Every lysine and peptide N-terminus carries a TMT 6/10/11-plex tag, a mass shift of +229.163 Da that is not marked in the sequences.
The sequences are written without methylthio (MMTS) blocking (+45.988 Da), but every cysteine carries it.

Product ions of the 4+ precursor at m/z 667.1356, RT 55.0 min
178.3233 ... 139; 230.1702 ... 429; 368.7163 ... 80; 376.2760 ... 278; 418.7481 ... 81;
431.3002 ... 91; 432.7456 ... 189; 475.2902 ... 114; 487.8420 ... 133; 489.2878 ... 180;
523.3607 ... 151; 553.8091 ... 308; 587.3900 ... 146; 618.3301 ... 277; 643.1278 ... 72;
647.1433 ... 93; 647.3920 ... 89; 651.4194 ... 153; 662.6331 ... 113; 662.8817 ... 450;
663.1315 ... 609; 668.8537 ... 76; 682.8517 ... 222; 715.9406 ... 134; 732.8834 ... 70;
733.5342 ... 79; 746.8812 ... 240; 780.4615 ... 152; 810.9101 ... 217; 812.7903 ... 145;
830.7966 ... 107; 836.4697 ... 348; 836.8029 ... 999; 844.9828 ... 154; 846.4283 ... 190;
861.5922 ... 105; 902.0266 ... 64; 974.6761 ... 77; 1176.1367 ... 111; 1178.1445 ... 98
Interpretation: CKQLEEEQQALQKK
How sure: 99%
PTMs: only the fixed ones | Elemental formula: C104[13C]16H205N25[15N]4O33S2 | Calculated mass: 2664.5114 Da | Precursor error: +0.7 ppm | Share of listed intensity explained: 71% | Cleavages seen: 12 of 13 | Protein match: Tropomyosin beta chain (Tpm2, P58774) | Position in protein: 36-49 | Protein's organism: Mus musculus | Order taken from the database: C1-K2
Fragment matches:
376.28 y1
733.53 y2
861.59 y3
431.30 y3 2+
974.68 y4
487.84 y4 2+
523.36 y5 2+
587.39 y6 2+
651.42 y7 2+
715.94 y8 2+
780.46 y9 2+
844.98 y10 2+
368.72 b2 2+
432.75 b3 2+
489.29 b4 2+
553.81 b5 2+
618.33 b6 2+
682.85 b7 2+
746.88 b8 2+
810.91 b9 2+
846.43 b10 2+
836.47 y10-NH3 2+
662.63 precursor-H2O 4+
662.88 precursor-NH3 4+
230.17 intact tag
663.13 precursor-NH3 4+ M+1

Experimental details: Biological source: Mus musculus. Recorded for this sample: strain: C57BL/6J; material: quadriceps muscle; extract: TiO2 phosphopeptide enrichment (acetyl-lysine flow-through); sex: male; mixed groups: young, aged, aged + Corylin, pooled reference. Proteolytic enzyme: trypsin. The experiment used Orbitrap Fusion Lumos as its mass spectrometer.